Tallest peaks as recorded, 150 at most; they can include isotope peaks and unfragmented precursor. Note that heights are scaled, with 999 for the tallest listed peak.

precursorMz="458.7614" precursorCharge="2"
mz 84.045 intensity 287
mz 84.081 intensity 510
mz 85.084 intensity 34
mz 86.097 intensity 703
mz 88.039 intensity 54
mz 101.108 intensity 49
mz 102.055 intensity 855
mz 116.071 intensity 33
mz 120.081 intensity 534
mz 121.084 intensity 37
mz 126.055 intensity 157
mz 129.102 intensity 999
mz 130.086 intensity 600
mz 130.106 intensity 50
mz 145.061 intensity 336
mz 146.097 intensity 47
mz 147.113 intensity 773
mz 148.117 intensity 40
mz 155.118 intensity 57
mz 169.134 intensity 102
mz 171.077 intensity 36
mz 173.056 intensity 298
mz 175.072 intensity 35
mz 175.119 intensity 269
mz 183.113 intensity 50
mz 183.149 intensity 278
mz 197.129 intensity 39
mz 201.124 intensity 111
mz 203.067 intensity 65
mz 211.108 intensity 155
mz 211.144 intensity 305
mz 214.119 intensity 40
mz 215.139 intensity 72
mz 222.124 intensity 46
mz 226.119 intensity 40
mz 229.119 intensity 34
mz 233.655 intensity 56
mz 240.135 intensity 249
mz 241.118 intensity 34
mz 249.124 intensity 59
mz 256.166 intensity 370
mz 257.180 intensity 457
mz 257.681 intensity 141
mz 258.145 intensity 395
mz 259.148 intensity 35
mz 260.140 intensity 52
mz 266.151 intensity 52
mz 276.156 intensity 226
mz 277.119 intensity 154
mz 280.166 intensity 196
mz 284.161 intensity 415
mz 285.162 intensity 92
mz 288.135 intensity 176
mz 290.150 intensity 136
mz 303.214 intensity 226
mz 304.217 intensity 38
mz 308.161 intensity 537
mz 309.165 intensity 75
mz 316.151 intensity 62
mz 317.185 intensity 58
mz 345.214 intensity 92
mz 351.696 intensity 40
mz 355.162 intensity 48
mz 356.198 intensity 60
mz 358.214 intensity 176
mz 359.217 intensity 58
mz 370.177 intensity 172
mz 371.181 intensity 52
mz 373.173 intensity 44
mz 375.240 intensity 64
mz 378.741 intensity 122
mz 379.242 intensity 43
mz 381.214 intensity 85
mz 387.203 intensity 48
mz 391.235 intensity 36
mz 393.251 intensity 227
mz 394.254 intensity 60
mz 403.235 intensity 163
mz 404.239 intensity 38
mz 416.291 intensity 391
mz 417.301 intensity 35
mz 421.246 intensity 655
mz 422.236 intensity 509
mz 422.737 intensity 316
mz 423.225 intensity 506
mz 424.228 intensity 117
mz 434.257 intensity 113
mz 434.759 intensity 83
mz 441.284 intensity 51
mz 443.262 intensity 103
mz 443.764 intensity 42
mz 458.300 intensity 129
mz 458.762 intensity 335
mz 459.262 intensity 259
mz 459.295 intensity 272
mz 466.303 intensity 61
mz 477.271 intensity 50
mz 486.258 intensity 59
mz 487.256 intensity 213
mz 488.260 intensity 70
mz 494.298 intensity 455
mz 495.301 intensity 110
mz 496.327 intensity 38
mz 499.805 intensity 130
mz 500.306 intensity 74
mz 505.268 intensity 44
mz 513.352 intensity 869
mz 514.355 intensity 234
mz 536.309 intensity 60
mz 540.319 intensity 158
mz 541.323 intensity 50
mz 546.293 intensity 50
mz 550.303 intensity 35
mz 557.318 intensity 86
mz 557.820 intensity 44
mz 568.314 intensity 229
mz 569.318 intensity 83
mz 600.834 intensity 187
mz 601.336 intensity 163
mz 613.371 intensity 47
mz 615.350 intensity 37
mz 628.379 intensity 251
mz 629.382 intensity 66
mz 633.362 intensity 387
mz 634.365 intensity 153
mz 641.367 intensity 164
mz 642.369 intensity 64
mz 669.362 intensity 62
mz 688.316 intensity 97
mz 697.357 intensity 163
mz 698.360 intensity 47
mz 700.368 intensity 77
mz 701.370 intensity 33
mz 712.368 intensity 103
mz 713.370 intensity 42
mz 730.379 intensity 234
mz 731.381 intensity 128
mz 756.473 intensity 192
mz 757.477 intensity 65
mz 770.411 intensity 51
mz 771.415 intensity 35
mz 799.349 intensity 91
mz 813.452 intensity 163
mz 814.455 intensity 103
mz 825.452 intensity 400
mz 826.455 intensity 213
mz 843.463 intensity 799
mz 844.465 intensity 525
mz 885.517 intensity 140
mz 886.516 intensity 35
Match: unassigned
Observed mass: 915.508 Da

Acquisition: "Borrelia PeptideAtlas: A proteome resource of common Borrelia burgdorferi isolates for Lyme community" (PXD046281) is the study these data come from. The sample comes from Borreliella burgdorferi. Sample details: run type: fraction series; strain: B31-5A4; extract: total proteome, high pH reversed-phase fractionation; fraction: fraction 6.